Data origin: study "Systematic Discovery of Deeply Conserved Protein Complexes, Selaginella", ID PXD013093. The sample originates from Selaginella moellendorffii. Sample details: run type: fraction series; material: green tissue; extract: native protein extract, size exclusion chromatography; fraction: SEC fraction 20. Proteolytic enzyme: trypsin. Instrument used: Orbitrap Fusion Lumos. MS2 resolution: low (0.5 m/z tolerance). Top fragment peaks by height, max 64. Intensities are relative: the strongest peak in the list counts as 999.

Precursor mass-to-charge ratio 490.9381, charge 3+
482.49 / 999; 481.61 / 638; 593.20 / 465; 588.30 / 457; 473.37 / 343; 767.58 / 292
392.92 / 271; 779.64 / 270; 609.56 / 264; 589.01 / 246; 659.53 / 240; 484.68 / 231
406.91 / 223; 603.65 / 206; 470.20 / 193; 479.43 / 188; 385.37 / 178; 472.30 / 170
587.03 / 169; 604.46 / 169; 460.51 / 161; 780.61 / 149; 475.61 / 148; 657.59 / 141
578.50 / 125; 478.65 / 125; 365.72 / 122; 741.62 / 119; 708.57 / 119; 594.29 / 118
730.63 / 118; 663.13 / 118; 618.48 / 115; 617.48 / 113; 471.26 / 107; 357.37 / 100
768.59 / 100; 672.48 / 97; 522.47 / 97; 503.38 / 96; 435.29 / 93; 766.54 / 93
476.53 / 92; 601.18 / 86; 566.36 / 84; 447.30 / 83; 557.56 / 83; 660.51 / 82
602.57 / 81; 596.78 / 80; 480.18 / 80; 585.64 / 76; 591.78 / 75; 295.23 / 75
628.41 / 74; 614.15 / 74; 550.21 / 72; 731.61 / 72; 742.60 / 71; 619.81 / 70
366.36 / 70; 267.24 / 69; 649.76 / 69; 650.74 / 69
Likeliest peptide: VHDLIYAGVDVAAK
Certainty: 95%
Elemental formula: C67H107N17O20
Precursor error: +3.2 ppm
Matched intensity: 8%
Cleavages seen: 6 of 13
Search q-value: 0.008
From protein: Xaa-Pro aminopeptidase P (SELMODRAFT_445942, D8SMI4)
Species: Selaginella moellendorffii
Ions assigned:
mz,ion
503.38,y5
365.72,y8^2
406.91,b7^2
435.29,b8^2
591.78,b11^2
663.13,b13^2
447.30,y9^2 or b4-H2O